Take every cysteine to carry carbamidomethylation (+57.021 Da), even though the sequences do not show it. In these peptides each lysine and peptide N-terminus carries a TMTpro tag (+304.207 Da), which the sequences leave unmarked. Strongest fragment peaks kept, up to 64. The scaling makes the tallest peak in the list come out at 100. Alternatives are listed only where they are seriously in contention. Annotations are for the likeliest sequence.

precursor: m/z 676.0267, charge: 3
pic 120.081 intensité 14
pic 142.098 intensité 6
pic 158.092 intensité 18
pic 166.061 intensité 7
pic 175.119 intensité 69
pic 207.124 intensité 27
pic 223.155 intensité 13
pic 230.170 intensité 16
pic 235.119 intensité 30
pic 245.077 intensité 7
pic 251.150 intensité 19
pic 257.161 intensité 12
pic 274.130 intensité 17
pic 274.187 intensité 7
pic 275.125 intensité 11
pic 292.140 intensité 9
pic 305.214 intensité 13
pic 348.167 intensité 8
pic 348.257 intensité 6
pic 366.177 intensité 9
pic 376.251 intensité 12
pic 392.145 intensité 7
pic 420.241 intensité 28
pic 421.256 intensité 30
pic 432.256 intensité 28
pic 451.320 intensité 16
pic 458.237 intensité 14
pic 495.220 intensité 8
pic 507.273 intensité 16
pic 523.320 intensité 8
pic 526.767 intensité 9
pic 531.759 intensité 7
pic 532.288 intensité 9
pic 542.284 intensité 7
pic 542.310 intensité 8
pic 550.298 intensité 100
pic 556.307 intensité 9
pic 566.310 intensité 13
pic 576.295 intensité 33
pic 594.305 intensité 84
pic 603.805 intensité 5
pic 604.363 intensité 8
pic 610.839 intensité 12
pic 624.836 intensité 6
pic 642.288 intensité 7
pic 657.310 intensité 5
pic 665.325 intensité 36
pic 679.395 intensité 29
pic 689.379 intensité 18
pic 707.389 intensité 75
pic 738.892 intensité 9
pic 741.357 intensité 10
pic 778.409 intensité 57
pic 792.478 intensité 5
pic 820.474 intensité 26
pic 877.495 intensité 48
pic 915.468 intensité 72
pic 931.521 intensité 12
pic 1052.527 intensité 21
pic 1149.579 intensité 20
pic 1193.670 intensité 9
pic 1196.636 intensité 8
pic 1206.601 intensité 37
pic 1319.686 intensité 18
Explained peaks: 550.298 (y4), 594.305 (b3), 707.389 (b4), 915.468 (y7), 175.119 (y1), 778.409 (y6), 877.495 (b6), 1206.601 (y10), 665.325 (y5), 576.295 (b3-H2O), 421.256 (y3), 235.119 (int PH), 679.395 (a4), 420.241 (b1), 207.124 (int PH-CO), 820.474 (b5), 1052.527 (y8), 1149.579 (y9), 251.150 (int HL), 689.379 (b4-H2O), 1319.686 (y11), 158.092 (y1-NH3), 507.273 (b2), 458.237 (y7 2+), 120.081 (Imm-F), 223.155 (int HL-CO), 305.214 (intact tag), 566.310 (a3), 257.161 (y2-NH3), 275.125 (int HH), 556.307 (b8 2+), 366.177 (int HLD), 738.892 (b11 2+), 292.140 (int GPH), 526.767 (y8 2+), 532.288 (y4-H2O), 495.220 (int HLDE), 392.145 (int DEF), 245.077 (int DE), 274.187 (y2), 624.836 (b9 2+), 603.805 (y10 2+), 792.478 (a5)
Rank 1: DSSILGPHHLDEFVR
Confidence: very high
Modified residues: only the fixed ones
Cleavages seen: 14 of 14
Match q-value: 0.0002

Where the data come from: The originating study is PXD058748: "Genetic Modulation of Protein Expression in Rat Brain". Organism: Rattus norvegicus. Conditions of this sample: material: whole brain. Peptides were generated by digestion with trypsin. MS/MS on Orbitrap Fusion, fragmentation by HCD.